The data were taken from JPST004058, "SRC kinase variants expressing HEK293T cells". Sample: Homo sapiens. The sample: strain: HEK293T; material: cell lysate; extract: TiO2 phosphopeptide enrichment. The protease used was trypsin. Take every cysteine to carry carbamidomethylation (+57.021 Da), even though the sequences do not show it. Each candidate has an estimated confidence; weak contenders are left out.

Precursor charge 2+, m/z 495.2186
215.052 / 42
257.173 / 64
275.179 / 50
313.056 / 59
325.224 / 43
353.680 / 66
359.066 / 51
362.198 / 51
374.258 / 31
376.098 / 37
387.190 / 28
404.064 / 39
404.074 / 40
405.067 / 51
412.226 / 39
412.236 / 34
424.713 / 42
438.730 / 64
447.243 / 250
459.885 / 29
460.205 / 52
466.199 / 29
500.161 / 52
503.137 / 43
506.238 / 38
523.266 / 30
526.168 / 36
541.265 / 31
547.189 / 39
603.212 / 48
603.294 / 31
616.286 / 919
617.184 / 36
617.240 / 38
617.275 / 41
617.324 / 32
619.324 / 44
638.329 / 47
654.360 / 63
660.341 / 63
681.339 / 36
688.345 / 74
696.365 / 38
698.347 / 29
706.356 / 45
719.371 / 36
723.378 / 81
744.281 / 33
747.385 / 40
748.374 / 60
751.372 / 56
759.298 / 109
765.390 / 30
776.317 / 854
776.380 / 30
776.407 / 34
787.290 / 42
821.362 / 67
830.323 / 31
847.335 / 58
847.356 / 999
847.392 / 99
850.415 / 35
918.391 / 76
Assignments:
mz,ion
503.137,int CY(+79.97)V
616.286,y4
617.184,b5
776.317,y5
830.323,y6-NH3
847.356,y6
918.391,y7
Proposed peptide: AAACY(+79.97)VVR
Certainty: confident
Formula: C39H65N12O14PS
Intensity explained: 51%
Bond coverage: 5 of 7
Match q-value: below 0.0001
From protein: Zinc finger and BTB domain-containing protein 11 (ZBTB11, O95625)
Location: 36-43
Measured neutral mass: 988.423 Da
Order not shown by the fragments: V6-R8